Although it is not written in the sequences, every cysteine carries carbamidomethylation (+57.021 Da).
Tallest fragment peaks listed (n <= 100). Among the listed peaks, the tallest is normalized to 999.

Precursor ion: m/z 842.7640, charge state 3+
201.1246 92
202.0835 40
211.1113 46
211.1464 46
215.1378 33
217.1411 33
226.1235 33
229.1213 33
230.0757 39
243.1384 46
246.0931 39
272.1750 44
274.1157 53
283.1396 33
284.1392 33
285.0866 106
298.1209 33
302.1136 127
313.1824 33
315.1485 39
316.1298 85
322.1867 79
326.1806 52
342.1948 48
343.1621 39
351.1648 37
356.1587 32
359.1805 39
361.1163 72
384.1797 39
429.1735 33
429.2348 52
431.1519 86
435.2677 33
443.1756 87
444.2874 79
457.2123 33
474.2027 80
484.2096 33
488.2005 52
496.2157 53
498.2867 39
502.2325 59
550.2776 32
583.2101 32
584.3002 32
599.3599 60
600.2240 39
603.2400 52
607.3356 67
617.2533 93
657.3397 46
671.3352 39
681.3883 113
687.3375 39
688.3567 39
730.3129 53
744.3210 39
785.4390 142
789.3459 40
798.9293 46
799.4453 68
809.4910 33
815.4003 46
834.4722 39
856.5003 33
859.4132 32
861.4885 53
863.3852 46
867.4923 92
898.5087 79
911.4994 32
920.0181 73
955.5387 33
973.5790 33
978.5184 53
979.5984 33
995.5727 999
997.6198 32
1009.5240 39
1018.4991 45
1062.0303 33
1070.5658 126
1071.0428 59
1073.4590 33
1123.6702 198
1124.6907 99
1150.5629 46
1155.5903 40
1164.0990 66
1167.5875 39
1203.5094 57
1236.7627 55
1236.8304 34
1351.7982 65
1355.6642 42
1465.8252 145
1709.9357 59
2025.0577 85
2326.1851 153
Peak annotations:
599.3599 → y5
785.4390 → y6
898.5087 → y7
995.5727 → y8
498.2867 → y8²⁺
1123.6702 → y9
1236.7627 → y10
1351.7982 → y11
1465.8252 → y12
798.9293 → y13²⁺
1709.9357 → y14
920.0181 → y15²⁺
2025.0577 → y16
1070.5658 → y17²⁺
2326.1851 → y18
201.1246 → b2
502.2325 → b4
911.4994 → y15-NH3²⁺
1062.0303 → y17-NH3²⁺
484.2096 → b4-H2O
343.1621 → internal NDI
361.1163 → internal MND
431.1519 → internal DWE
474.2027 → internal LMND
Likeliest peptide: TVWDWELMNDIKPIWQRPAK [0.90]
Modified residues: none
Theoretical neutral mass: 2525.2889 Da
Precursor error: -7.4 ppm
Explained intensity: 44%
Backbone bonds with an ion: 14 of 19
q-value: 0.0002
Precursor neutral mass: 2525.270 Da

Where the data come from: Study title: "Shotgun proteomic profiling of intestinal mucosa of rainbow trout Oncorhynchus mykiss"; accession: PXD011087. The biological material was derived from Oncorhynchus mykiss. Peptides were produced with trypsin as the protease. Data were collected on TripleTOF 5600.